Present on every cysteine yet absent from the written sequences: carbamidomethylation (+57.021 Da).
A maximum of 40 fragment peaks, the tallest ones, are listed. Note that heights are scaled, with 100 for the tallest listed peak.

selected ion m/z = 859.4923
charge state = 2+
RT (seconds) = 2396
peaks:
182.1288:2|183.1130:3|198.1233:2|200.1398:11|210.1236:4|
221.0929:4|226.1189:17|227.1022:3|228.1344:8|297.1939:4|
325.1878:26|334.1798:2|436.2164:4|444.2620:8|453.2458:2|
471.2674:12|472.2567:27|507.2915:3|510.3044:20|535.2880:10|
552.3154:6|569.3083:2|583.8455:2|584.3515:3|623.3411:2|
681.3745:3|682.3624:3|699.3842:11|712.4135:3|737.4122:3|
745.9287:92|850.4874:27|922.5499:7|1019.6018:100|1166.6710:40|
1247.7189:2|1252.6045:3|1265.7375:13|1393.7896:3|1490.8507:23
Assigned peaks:
471.2674	y_4
584.3515	y_5
712.4135	y_6
922.5499	y_8
1019.6018	y_9
510.3044	y_9 2+
1166.6710	y_10
1265.7375	y_11
1393.7896	y_12
1490.8507	y_13
745.9287	y_13 2+
228.1344	b_2
325.1878	b_3
453.2458	b_4
552.3154	b_5
699.3842	b_6
1247.7189	b_11
737.4122	y_13-NH3 2+
210.1236	b_2-H2O
436.2164	b_4-NH3
535.2880	b_5-NH3
681.3745	b_6-H2O
682.3624	b_6-NH3
200.1398	a_2
297.1939	a_3
850.4874	precursor-H2O 2+
198.1233	internal PQ-CO
226.1189	internal PQ
472.2567	internal PQVF
569.3083	internal PQVFP
Sequence: QVPQVFPPLQIPQAR (secure)
Elemental formula: C80H128N22O20; Bonds covered: 9 of 14; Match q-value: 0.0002; Taxon: Mus musculus; Neutral mass: 1716.970 Da; Order not shown by the fragments: Q1-V2, P8-L9, P12-R15

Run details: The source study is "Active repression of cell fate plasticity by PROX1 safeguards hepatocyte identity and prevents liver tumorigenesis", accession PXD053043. The sample originates from Mus musculus. Recorded for this sample: strain: C57BL/6N; extract: nuclear lysate immunoprecipitation. For digestion, trypsin was used. Fragmentation by HCD; spectra measured on Orbitrap Exploris 480.